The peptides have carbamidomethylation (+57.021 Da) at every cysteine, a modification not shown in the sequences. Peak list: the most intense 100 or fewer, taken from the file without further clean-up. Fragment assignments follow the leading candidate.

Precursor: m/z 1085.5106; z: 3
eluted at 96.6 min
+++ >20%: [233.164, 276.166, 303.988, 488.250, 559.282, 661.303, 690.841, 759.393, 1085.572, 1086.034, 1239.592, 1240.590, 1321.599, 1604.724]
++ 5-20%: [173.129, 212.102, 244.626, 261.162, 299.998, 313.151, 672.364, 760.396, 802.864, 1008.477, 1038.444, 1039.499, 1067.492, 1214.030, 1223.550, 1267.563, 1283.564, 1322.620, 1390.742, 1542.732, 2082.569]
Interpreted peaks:
- 1038.444: y9
- 1321.599: y12
- 661.303: y12++
- 1604.724: y15
- 802.864: y15++
- 1008.477: y19++
- 1239.592: b10
- 313.151: b3-H2O
- 488.250: internal-LYPN
- 1240.590: b10 M+1
Proposed sequence: KSDLFQEDLYPNTVGPEPSVEADDWFAGK
Reliability: 0.60
Alternative assignments: none of these (prob. 0.40)

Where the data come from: The sample was prepared from Danio rerio. Recorded for this sample: material: photoreceptor outer segments (retina); genotype: bbs1 knockout; time: adult, 5 months; extract: sucrose gradient enriched outer segments. Protein cleavage by trypsin. Fragmentation was carried out by HCD, with Q Exactive HF as the instrument.